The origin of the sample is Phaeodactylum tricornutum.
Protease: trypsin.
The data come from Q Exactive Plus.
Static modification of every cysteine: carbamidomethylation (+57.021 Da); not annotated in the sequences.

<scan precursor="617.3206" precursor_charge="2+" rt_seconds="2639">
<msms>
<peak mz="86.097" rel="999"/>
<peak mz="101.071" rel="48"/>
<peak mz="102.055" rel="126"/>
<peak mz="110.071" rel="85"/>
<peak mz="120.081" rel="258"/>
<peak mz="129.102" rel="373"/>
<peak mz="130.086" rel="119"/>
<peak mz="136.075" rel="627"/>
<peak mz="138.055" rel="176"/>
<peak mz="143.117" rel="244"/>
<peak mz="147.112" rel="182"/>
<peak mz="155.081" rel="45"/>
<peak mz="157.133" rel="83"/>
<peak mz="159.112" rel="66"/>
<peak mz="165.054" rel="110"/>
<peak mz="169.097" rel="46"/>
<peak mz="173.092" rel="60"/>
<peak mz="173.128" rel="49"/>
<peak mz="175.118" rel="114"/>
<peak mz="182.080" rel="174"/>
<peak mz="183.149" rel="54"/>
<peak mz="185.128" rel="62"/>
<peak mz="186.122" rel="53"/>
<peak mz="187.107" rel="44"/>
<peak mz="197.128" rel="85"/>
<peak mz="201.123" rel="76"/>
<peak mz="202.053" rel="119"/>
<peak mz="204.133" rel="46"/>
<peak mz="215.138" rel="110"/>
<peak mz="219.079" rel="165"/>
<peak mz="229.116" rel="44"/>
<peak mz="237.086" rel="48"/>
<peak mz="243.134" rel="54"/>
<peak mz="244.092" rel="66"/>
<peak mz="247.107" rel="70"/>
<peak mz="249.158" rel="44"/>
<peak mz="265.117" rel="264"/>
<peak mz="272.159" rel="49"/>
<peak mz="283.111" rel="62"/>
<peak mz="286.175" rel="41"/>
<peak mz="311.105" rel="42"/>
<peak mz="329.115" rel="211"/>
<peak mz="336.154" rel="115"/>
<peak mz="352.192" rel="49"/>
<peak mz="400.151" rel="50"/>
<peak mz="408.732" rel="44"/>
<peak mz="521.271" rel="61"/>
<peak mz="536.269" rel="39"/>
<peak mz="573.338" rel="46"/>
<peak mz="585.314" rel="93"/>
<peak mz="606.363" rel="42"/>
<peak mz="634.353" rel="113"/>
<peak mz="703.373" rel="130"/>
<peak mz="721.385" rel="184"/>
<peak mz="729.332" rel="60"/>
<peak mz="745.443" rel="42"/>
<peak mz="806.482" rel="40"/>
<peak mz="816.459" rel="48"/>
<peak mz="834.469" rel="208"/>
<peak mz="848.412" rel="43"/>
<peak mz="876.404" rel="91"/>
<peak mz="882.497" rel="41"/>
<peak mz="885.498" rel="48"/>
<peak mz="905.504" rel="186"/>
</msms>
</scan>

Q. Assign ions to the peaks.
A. 182.080 = y1; 329.115 = y2; 400.151 = y3; 186.122 = b2; 521.271 = b5; 634.353 = b6; 721.385 = b7; 834.469 = b8; 905.504 = b9; 265.117 = y2-64; 311.105 = y2-18; 336.154 = y3-64; 536.269 = y5-64; 169.097 = b2-17; 703.373 = b7-18; 352.192 = b7-18(2+); 816.459 = b8-18; 408.732 = b8-18(2+); 585.314 = prec-64(2+); 155.081 = internal TA-18; 157.133 = internal IA-28; 173.092 = internal TA; 173.128 = internal IS-28; 185.128 = internal IA; 201.123 = internal IS; 219.079 = internal AM(+15.99); 272.159 = internal SIA; 86.097 = imm(L/I); 136.075 = imm(Y)

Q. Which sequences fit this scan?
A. KGTAYISIAM(+15.99)Y, probability 90%

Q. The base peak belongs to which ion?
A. m/z: 86.097 | Ion: imm(L/I) | Description: the immonium ion of leucine or isoleucine

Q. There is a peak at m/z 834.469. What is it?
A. The peak at m/z 834.469 is b8: the first 8 residues (KGTAYISI), charge 1+.

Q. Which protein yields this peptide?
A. Iron starvation induced protein (ISIP2A, B7FYL2), residues 257 to 267.

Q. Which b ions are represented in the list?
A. b2, b5, b6, b7, b8 and b9.